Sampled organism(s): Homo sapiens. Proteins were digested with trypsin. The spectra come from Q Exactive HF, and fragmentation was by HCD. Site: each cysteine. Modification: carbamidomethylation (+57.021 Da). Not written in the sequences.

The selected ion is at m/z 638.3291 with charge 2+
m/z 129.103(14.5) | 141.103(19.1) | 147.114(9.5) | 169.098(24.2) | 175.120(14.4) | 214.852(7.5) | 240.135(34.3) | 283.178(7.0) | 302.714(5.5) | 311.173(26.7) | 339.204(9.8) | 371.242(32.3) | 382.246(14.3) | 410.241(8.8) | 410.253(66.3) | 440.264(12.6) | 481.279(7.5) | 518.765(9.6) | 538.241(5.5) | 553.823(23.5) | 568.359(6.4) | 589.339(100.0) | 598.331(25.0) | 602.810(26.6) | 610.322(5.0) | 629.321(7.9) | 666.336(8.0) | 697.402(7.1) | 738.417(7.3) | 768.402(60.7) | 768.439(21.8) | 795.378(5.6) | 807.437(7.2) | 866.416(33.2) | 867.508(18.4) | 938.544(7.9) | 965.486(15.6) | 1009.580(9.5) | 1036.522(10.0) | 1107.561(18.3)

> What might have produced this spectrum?
1. APAAVAEKS(+79.97)PVR (0.99)

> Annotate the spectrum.
a2+ = 141.103, b2+ = 169.098, y1+ = 175.120, b3+ = 240.135, a4+ = 283.178, b4+ = 311.173, int(PAAV) = 339.204, y3+ = 371.242, a5+ = 382.246, b5+ = 410.241, y4-H3PO4+ = 440.264, b6+ = 481.279, y9++ = 518.765, y4+ = 538.241, y11-H3PO4++ = 553.823, y5-H3PO4+ = 568.359, p-H3PO4++ = 589.339, y11++ = 602.810, b7+ = 610.322, p-H2O++ = 629.321, y5+ = 666.336, y6-H3PO4+ = 697.402, b8+ = 738.417, y7-H3PO4+ = 768.439, y6+ = 795.378, b9-H3PO4+ = 807.437, y7+ = 866.416, y8-H3PO4+ = 867.508, y9-H3PO4+ = 938.544, y8+ = 965.486, y10-H3PO4+ = 1009.580, y9+ = 1036.522, y10+ = 1107.561